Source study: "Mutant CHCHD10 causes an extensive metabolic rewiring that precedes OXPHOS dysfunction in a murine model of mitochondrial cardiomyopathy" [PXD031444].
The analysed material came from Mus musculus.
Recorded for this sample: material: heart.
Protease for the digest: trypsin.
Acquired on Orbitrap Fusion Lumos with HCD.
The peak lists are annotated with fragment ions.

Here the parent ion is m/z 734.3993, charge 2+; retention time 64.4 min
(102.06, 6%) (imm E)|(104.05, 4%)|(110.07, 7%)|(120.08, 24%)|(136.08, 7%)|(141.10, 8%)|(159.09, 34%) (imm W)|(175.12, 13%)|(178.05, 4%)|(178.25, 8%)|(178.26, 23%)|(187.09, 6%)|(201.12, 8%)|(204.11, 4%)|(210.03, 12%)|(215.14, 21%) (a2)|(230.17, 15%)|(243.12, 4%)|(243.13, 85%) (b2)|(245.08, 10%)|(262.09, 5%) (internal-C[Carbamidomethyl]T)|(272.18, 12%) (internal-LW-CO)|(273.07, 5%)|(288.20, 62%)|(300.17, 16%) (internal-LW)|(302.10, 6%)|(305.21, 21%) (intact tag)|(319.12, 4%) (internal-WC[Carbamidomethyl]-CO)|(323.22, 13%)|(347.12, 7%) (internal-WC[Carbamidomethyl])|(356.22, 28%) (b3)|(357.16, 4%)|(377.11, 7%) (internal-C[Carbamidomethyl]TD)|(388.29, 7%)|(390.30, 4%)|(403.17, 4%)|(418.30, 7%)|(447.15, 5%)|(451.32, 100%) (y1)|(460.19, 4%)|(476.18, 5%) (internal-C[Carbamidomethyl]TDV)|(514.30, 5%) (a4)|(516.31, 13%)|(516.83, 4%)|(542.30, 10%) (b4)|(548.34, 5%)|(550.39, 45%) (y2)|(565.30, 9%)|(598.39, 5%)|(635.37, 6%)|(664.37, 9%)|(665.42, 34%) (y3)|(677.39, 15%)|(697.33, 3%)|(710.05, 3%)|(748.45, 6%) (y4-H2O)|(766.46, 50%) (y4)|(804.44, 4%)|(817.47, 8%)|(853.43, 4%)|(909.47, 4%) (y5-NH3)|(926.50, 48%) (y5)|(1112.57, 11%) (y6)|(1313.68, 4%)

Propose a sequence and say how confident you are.
LELWC[Carbamidomethyl]TDVK[TMTpro], confident

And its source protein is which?
26S proteasome non-ATPase regulatory subunit 13 (Psmd13, Q9WVJ2), residues 353 to 361.

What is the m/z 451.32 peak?
Peak at m/z 451.32, assigned y1: the last residue (K), charge 1+.

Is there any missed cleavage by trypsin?
None present.